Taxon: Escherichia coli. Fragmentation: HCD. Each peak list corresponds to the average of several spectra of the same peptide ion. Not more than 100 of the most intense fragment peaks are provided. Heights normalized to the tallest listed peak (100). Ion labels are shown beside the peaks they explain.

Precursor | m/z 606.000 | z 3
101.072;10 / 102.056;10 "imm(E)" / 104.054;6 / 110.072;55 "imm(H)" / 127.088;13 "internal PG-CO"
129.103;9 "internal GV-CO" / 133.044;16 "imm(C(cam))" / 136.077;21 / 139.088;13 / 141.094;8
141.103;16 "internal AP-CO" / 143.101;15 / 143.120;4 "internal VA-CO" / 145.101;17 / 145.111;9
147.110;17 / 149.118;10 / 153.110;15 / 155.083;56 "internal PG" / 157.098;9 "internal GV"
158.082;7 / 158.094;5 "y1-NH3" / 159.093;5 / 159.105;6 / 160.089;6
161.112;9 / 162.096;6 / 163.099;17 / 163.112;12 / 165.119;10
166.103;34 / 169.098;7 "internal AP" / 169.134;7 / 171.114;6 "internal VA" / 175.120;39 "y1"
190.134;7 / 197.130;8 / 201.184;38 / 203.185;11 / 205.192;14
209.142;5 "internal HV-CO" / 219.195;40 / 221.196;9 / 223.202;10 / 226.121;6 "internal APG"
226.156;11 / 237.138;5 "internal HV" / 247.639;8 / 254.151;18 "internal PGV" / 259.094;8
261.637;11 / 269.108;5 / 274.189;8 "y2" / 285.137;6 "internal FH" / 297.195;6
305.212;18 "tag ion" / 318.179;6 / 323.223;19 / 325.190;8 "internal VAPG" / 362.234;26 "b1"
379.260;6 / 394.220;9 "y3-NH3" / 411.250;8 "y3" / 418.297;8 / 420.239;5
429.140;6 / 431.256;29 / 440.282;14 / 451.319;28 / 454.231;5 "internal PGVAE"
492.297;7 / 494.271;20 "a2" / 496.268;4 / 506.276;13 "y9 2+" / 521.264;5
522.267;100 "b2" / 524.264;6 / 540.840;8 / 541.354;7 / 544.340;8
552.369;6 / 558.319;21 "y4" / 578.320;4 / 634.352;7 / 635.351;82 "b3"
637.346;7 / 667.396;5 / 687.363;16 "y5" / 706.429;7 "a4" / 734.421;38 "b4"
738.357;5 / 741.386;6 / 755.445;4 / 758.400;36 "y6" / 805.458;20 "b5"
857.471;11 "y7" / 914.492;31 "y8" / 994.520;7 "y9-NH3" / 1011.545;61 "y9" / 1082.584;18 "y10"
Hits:
1. (itraq8)-GC(cam)IVAPGVAEFHVR, very high
Modified residues: an iTRAQ 8-plex tag on the N-terminus and carbamidomethylation on C2; Elemental formula: C74[13C]7H130N23[15N]O21S; Share of listed intensity explained: 56%; Bond coverage: 13 of 13; Source protein: Pyridoxal kinase PdxY (pdxY, P77150); Residues: 121-134; Protein's organism: Escherichia coli; Stretches of unproven order: none